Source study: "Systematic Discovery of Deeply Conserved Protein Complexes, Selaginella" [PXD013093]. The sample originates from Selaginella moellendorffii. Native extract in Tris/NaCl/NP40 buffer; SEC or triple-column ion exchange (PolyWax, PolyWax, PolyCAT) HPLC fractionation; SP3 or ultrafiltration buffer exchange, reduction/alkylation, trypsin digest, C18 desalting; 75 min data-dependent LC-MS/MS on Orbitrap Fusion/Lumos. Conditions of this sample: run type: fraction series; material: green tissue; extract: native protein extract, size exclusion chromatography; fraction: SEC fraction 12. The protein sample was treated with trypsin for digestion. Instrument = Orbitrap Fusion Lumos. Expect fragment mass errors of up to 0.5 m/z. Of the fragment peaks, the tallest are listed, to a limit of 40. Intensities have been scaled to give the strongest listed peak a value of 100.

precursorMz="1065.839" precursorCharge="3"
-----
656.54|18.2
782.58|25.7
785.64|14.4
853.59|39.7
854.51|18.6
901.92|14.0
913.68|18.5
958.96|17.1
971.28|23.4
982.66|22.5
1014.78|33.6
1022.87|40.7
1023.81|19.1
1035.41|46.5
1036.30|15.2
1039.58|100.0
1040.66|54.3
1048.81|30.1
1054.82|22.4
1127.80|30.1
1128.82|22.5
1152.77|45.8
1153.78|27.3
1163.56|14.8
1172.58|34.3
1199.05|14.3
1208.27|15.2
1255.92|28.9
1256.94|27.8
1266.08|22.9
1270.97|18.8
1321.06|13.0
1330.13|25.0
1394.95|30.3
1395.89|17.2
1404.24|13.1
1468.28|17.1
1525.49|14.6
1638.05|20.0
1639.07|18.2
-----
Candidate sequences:
1. KIEDAVEQTIQW(+3.99)LDQNQLGEADEFEDK	probable, 85%
2. something unlisted	outside chance, 15%
Modifications: oxidation to kynurenine on W12; Formula: C137H211N35O53; Calculated mass: 3194.4891 Da; Matched intensity: 79%; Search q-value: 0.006; Protein match: Uncharacterized protein (SELMODRAFT_187834, D8RBE2); Order not shown by the fragments: K1-V6, W12-L13, D14-Q15, D22-E23, F24-K27
Annotated peaks: 782.58 is y6, 853.59 is y7 +A, 982.66 is y8 +E, 1039.58 is y9 +G, 1152.77 is y10 +L, 1394.95 is y12 +NQ, 1638.05 is y14 +DQ, 971.28 is y16^2 +W(+3.99)L, 1035.41 is y17^2 +Q, 1270.97 is y21^2, 656.54 is b6, 785.64 is b7 +E, 913.68 is b8 +Q, 1014.78 is b9 +T, 1127.80 is b10 +I, 1255.92 is b11 +Q, 901.92 is b15^2, 958.96 is b16^2 +N, 1022.87 is b17^2 +Q, 1330.13 is b23^2, 1199.05 is b21-H2O^2, 1525.49 is b26^2 or y26-H2O^2, 854.51 is y7+i, 1040.66 is y9+i, 1128.82 is b10+i, 1153.78 is y10+i, 1256.94 is b11+i, 1395.89 is y12+i, 1639.07 is y14+i